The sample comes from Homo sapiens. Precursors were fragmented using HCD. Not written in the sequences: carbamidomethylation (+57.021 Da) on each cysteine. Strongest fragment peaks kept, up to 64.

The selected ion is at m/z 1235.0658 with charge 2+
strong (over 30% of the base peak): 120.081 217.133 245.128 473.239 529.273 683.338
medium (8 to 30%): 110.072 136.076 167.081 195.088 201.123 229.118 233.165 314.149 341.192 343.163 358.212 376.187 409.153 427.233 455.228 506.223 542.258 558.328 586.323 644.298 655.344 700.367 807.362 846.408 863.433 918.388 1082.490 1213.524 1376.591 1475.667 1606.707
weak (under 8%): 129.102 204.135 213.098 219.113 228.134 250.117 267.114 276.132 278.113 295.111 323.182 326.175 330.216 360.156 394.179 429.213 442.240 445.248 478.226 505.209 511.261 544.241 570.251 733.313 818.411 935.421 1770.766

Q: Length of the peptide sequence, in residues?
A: It contains 20 residues.

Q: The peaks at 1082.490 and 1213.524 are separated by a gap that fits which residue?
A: The spacing of 131.034 matches methionine (M), whose residue mass is 131.040.

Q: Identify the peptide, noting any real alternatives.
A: PFIDLNYMVYMFQYDSTHGK
Certainty: firm

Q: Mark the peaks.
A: 473.239 (b4); 217.133 (a2); 245.128 (b2); 529.273 (y5); 120.081 (imm F); 683.338 (b6-NH3); 1376.591 (y11); 1082.490 (y9); 358.212 (b3); 341.192 (y3); 110.072 (imm H); 1213.524 (y10); 644.298 (y6); 136.076 (imm Y); 558.328 (a5); 807.362 (y7); 586.323 (b5); 506.223 (internal DLNY); 1475.667 (y12); 343.163 (internal DLN); 195.088 (internal HG); 1606.707 (y13); 201.123 (internal ID-CO); 376.187 (internal FID); 918.388 (y8-NH3); 700.367 (b6); 409.153 (internal NYM); 229.118 (internal ID); 863.433 (b7); 455.228 (b4-H2O); 846.408 (b7-NH3); 204.135 (y2); 278.113 (internal NY); 935.421 (y8); 323.182 (y3-H2O); 228.134 (internal LN); 295.111 (internal YM); 330.216 (a3); 129.102 (y1-H2O); 442.240 (y4); 250.117 (internal NY-CO); 276.132 (internal FQ); 267.114 (internal YM-CO); 511.261 (y5-H2O); 394.179 (internal YMV)

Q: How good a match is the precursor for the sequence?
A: The error is -0.4 ppm relative to the theoretical m/z of 1235.0663.

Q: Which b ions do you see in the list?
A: b2, b3, b4, b5, b6 and b7.